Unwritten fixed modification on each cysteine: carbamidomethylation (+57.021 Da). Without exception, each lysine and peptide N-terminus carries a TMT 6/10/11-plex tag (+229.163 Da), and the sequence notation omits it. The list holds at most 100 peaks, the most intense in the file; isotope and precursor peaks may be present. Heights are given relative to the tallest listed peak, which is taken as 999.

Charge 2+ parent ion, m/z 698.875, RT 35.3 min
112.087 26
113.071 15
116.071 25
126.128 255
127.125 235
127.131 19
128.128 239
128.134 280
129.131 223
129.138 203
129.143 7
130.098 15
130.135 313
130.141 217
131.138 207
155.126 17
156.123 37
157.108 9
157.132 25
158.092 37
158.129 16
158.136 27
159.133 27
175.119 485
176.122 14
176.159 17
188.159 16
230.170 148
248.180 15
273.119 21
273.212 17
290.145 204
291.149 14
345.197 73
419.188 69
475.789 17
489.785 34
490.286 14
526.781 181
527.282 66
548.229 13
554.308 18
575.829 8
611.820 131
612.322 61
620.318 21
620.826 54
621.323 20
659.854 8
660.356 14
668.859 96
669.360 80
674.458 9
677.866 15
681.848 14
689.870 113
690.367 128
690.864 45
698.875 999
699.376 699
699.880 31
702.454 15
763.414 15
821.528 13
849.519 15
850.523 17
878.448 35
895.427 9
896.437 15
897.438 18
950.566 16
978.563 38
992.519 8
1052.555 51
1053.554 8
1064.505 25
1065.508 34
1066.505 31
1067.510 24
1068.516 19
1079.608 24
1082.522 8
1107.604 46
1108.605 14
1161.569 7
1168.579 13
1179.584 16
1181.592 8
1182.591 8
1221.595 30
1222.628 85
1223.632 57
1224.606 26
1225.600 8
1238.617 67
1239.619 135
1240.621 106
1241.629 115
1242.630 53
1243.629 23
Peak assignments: 175.119 -> y1, 290.145 -> y2, 419.188 -> y3, 548.229 -> y4, 1052.555 -> y6, 526.781 -> y6 2+, 345.197 -> b1, 702.454 -> b2, 849.519 -> b3, 978.563 -> b4, 489.785 -> b4 2+, 1107.604 -> b5, 554.308 -> b5 2+, 1222.628 -> b6, 611.820 -> b6 2+, 157.108 -> y1-H2O, 158.092 -> y1-NH3, 273.119 -> y2-NH3, 674.458 -> a2, 821.528 -> a3, 950.566 -> a4, 1079.608 -> a5, 689.870 -> precursor-H2O 2+, 690.367 -> precursor-NH3 2+, 698.875 -> precursor 2+, 763.414 -> int. KFEE, 112.087 -> imm R-NH3, 230.170 -> cleaved tag, 126.128 -> reporter ion, 127.125 -> reporter ion, 127.131 -> reporter ion, 128.128 -> reporter ion, 128.134 -> reporter ion, 129.131 -> reporter ion, 129.138 -> reporter ion, 129.143 -> reporter ion, 130.135 -> reporter ion, 130.141 -> reporter ion, 131.138 -> reporter ion, 176.122 -> y1 iso1, 291.149 -> y2 iso1, 490.286 -> b4 2+ iso1, 527.282 -> y6 2+ iso1, 612.322 -> b6 2+ iso1, 690.864 -> precursor-NH3 2+ iso1, 699.376 -> precursor 2+ iso1, 699.880 -> precursor 2+ iso2, 1053.554 -> y6 iso1, 1108.605 -> b5 iso1, 1223.632 -> b6 iso1
Proposed sequence: DKFEEDR - 99%
PTMs: only the fixed ones | Elemental formula: C55[13C]8H99N13[15N]2O20 | Theoretical neutral mass: 1395.7400 Da | Share of listed intensity explained: 81% | Bonds covered: 6 of 6 | From protein: Acetyl-CoA carboxylase 1 (Acaca, Q5SWU9) | Location: 1361-1367 | Stretches of unproven order: none

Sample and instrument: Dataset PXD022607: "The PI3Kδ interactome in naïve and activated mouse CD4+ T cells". The sample was taken from Mus musculus. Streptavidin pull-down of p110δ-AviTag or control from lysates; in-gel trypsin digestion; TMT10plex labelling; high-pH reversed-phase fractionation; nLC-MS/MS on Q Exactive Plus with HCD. The sample: material: CD4+ T cell blasts; extract: streptavidin affinity purification; mixed: p110δ-AviTag vs control pull-down, unstimulated vs TCR-stimulated. The digest was prepared with trypsin. The fragmentation method was HCD, and the measurements were made on Q Exactive Plus.